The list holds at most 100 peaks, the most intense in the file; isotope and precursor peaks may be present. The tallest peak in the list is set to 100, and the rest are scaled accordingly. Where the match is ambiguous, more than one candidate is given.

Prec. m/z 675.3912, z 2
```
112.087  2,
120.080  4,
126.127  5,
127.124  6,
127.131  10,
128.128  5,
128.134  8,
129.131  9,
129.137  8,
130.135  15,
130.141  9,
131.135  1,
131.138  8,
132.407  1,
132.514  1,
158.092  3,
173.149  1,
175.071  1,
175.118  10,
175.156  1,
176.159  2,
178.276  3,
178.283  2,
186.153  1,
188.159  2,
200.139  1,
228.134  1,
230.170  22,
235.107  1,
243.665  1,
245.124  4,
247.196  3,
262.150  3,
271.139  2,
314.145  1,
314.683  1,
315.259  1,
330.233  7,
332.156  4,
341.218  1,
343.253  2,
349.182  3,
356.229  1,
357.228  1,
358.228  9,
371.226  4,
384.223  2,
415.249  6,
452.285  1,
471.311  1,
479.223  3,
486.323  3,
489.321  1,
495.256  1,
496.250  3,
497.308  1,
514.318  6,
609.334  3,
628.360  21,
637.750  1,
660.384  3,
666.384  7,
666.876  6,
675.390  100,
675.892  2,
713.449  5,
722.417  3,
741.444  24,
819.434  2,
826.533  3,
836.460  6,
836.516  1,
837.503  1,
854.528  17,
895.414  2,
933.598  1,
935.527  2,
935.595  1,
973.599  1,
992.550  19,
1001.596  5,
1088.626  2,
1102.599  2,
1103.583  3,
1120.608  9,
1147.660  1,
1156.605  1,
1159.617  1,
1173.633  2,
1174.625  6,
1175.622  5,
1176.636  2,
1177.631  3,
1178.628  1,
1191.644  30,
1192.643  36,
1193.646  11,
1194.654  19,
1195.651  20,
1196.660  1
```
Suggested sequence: [TMT6plex]-QGVNLLFSSR, 0.99
PTMs: a TMT 6/10/11-plex tag on the N-terminus
Precursor mass error: +0.9 ppm
Matched intensity: 68%
Precursor neutral mass: 1348.768 Da
What each peak is: [(175.12, "y1"), (262.15, "y2"), (349.18, "y3"), (496.25, "y4"), (609.33, "y5"), (722.42, "y6"), (836.46, "y7"), (935.53, "y8"), (992.55, "y9"), (358.23, "b1"), (415.25, "b2"), (514.32, "b3"), (628.36, "b4"), (741.44, "b5"), (854.53, "b6"), (1001.60, "b7"), (1088.63, "b8"), (158.09, "y1-NH3"), (245.12, "y2-NH3"), (332.16, "y3-NH3"), (479.22, "y4-NH3"), (819.43, "y7-NH3"), (836.52, "b6-H2O"), (837.50, "b6-NH3"), (330.23, "a1"), (486.32, "a3"), (713.45, "a5"), (826.53, "a6"), (973.60, "a7"), (666.38, "parent-H2O^2"), (666.88, "parent-NH3^2"), (675.39, "parent^2"), (175.07, "internal SS"), (200.14, "internal NL-CO"), (228.13, "internal NL"), (235.11, "internal FS"), (271.14, "internal GVN"), (341.22, "internal NLL"), (384.22, "internal GVNL"), (112.09, "imm R-NH3"), (120.08, "imm F"), (230.17, "intact tag"), (126.13, "reporter ion"), (127.12, "reporter ion"), (127.13, "reporter ion"), (128.13, "reporter ion"), (128.13, "reporter ion"), (129.13, "reporter ion"), (129.14, "reporter ion"), (130.14, "reporter ion"), (130.14, "reporter ion"), (131.14, "reporter ion"), (131.14, "reporter ion"), (675.89, "parent^2 13C")]

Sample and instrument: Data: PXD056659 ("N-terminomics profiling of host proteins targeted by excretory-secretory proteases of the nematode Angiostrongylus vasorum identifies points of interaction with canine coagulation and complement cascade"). The study covers Canis lupus familiaris and Angiostrongylus vasorum. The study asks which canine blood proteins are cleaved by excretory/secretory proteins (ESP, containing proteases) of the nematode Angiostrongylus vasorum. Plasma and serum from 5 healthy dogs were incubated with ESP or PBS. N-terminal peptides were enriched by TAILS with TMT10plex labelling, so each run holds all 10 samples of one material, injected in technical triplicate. Sample details: material: serum; health: healthy; tmt channels: Angiostrongylus vasorum ESP-treated and PBS control, 5 dogs each; extract: post-polymer N-terminal peptides (TAILS). Cleaved with trypsin. The spectra come from Orbitrap Fusion Lumos, and fragmentation was by HCD.